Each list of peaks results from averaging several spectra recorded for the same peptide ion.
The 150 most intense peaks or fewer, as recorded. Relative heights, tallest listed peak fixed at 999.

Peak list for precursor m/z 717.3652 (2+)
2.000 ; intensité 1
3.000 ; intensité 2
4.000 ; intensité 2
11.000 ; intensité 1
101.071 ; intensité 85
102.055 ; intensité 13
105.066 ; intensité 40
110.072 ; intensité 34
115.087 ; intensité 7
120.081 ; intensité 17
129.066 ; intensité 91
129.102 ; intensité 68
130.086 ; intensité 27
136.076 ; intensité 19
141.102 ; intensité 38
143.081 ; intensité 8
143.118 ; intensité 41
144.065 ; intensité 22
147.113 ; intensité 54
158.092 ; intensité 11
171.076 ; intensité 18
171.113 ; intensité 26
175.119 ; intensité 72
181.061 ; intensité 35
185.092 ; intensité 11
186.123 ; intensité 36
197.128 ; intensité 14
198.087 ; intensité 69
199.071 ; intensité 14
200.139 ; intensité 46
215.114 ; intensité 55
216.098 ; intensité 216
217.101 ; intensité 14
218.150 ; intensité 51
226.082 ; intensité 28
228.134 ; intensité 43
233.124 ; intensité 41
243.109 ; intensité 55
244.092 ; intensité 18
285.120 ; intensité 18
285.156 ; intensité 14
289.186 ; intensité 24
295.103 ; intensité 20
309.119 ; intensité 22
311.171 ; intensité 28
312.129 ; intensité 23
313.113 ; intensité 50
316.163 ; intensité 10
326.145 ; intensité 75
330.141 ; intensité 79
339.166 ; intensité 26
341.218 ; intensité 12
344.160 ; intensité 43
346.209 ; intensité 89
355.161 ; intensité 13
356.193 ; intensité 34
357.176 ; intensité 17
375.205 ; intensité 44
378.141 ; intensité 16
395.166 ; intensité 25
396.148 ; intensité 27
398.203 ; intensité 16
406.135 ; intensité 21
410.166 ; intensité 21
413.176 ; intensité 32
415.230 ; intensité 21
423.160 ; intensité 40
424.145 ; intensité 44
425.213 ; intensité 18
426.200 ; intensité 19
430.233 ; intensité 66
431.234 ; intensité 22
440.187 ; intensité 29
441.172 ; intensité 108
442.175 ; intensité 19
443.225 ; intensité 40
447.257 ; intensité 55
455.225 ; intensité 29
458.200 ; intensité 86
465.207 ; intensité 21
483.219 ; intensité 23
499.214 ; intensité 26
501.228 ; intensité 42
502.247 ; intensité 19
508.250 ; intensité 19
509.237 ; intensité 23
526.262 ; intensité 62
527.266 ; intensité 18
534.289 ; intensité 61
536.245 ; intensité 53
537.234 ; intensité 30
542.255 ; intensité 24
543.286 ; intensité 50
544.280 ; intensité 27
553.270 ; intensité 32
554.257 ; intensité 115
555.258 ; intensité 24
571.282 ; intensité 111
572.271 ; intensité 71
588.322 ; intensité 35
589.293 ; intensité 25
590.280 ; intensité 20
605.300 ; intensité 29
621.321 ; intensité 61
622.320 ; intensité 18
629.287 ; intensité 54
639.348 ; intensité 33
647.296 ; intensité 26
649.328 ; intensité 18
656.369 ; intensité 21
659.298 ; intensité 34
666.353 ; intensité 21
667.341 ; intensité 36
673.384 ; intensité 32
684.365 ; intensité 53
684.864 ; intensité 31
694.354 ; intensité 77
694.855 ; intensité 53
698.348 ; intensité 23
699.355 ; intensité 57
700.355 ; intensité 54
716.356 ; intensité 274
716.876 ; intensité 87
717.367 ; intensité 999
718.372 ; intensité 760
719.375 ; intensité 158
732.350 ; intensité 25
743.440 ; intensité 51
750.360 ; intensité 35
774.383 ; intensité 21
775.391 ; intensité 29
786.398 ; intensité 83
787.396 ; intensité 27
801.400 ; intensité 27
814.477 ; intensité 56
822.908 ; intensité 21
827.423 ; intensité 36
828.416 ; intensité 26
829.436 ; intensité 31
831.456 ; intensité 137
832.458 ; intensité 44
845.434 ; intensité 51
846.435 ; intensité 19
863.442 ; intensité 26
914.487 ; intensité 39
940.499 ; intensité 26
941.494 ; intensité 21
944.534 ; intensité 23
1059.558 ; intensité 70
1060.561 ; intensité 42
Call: GASQNII(diox)PSSTGAAK (0.99)
Modified residues: dioxidation on I7; Backbone bonds with an ion: 12 of 14; Residues whose order the peaks leave open: G1-A2, I7-P8
What each peak is:
- a2, 101.071
- b2, 129.066
- y1-18, 129.102
- y1-17, 130.086
- y1, 147.113
- b3-18, 198.087
- y2-18, 200.139
- b3, 216.098
- b3 isotope, 217.101
- y2, 218.150
- y3, 289.186
- int SQN-18, 312.129
- a4, 316.163
- b4-18, 326.145
- int SQN, 330.141
- b4, 344.160
- y4, 346.209
- int QNI, 356.193
- y5-17, 430.233
- y5-17 isotope, 431.234
- b5-18, 440.187
- b5-17, 441.172
- b5-17 isotope, 442.175
- int SQNI, 443.225
- y5, 447.257
- b5, 458.200
- int PSSTGA, 501.228
- y6, 534.289
- a6, 543.286
- a6 isotope, 544.280
- b6-18, 553.270
- b6-17, 554.257
- b6-17 isotope, 555.258
- b6, 571.282
- y7, 621.321
- y7 isotope, 622.320
- b7-18, 698.348
- precursor(2+), 717.367
- y9-18, 845.434
- y9-18 isotope, 846.435
- y9, 863.442

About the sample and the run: The sample is from Escherichia coli. Which fragmentation method? HCD.